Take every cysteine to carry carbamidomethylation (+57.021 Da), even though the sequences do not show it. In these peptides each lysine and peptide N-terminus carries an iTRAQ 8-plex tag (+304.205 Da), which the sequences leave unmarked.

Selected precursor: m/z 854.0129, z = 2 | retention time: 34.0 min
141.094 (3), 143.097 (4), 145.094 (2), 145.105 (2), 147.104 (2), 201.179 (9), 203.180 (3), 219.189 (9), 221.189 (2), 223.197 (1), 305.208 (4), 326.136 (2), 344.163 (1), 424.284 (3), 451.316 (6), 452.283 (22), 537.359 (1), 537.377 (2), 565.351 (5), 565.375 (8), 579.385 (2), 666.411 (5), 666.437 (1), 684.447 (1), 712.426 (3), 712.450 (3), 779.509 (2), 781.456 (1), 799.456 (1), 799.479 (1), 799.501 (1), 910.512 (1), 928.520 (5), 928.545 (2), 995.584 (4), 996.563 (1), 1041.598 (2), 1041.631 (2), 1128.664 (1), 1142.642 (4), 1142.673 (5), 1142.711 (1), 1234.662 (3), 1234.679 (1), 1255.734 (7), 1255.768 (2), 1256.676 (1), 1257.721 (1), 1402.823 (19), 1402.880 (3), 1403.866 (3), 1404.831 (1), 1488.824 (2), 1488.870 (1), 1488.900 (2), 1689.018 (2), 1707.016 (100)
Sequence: FIFSEISQK
Assignment confidence: 99%
Mods: only the fixed ones
Theoretical neutral mass: 1705.9864 Da
Precursor error: +14.5 ppm
Neutral mass: 1706.011 Da
Order not shown by the fragments: none
Ion assignments:
451.316  y1
579.385  y2
666.411  y3
779.509  y4
995.584  y6
1142.642  y7
1255.734  y8
452.283  b1
565.375  b2
712.426  b3
799.456  b4
928.520  b5
1041.598  b6
1256.676  b8
781.456  b4-H2O
910.512  b5-H2O
424.284  a1
537.377  a2
684.447  a3

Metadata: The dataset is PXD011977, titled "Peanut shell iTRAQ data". The sample under study is from Arachis hypogaea. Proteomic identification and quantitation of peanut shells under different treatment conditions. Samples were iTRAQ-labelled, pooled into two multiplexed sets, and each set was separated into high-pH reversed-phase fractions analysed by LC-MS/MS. Digestion: trypsin. Analysis was carried out on TripleTOF 5600.